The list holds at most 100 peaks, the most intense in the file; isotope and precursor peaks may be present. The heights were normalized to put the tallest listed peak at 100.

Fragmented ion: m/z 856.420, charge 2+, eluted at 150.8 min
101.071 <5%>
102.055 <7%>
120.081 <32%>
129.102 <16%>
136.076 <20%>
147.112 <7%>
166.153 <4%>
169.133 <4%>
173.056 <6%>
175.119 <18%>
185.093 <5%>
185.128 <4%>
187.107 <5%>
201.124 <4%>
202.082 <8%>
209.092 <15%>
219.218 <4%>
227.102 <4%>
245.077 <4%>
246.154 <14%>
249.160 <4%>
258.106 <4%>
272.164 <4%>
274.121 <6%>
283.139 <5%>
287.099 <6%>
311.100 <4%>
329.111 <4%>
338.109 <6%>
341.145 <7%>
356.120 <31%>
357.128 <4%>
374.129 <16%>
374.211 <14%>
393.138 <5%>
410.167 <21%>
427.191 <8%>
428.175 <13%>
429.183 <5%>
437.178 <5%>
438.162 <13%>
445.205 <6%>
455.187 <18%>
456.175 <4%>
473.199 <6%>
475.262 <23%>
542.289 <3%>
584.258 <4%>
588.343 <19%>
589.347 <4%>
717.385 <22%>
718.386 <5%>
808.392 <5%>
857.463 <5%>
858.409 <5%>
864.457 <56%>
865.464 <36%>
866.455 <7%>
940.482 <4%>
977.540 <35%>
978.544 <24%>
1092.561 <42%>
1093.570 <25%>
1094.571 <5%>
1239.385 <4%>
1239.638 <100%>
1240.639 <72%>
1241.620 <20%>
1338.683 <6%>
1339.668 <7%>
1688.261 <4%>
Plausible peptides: {"GDNSVFDIFELTGAAR": "very high, 99%"}
Chemical formula: C75H114N20O26 | Share of listed intensity explained: 70% | Taxon: Homo sapiens
Peak assignments:
- y1 +R, 175.119
- y2 +A, 246.154
- y4 +GA, 374.211
- y5 +T, 475.262
- y6 +L, 588.343
- y7 +E, 717.385
- y8 +F, 864.457
- y9 +I, 977.540
- y10 +D, 1092.561
- y11 +F, 1239.638
- y12 +V, 1338.683
- b2 +GD, 173.056
- b3 +N, 287.099
- b4 +S, 374.129
- b5 +V, 473.199
- b4-18, 356.120
- b5-18, 455.187
- b5-17, 456.175
- a5, 445.205
- int(SV), 187.107
- int(NS), 202.082
- imm. E, 102.055
- imm. F, 120.081
- y6 13C, 589.347
- y7 13C, 718.386
- y8 13C, 865.464
- y9 13C, 978.544
- y10 13C, 1093.570
- y10 13C2, 1094.571
- y11 13C, 1240.639

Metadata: The specimen is from Homo sapiens. Fragmentation was done with HCD.